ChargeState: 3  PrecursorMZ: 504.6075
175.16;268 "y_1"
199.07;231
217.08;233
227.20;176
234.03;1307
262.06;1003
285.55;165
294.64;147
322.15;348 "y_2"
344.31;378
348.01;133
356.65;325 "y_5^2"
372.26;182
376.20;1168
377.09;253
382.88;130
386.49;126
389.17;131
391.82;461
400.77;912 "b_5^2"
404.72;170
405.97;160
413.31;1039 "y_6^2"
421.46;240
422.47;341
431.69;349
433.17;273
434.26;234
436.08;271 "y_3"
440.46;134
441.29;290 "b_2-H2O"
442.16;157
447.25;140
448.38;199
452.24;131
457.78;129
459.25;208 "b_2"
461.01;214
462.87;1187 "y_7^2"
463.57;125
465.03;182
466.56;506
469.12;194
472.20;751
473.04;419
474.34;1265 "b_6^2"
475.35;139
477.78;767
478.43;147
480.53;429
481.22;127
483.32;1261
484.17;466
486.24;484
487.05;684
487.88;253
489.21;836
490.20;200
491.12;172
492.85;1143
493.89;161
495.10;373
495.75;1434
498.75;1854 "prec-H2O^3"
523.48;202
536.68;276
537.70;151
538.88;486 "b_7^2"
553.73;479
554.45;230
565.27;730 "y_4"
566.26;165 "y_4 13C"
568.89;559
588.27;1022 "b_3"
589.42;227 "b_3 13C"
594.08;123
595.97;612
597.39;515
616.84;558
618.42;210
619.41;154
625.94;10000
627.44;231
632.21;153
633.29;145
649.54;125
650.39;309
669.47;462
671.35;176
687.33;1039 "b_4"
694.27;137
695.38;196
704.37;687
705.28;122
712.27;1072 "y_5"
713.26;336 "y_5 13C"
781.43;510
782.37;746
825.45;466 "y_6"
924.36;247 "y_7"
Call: K(tmt)TEVLM(ox)ENFR
Match confidence: 65%
Alternative assignments: (tmt)-KTEVLM(ox)ENFR [25%]
Positional isomers that this scan does not fully resolve.
Protein match: RuvB-like 1 (RUVBL1, Q9Y265) | Protein's organism: Homo sapiens

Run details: organism=Homo sapiens. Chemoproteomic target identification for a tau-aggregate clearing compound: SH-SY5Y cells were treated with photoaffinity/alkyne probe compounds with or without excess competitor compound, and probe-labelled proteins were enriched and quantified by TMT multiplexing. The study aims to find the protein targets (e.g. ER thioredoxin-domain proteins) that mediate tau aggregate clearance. Experimental condition: strain: SH-SY5Y; material: cell lysate; extract: streptavidin enrichment of probe-labelled proteins. Proteins were subjected to digestion with trypsin. For these measurements the instrument was Orbitrap Fusion Lumos and fragmentation was done by CID. MS2 resolution: low (0.5 m/z tolerance).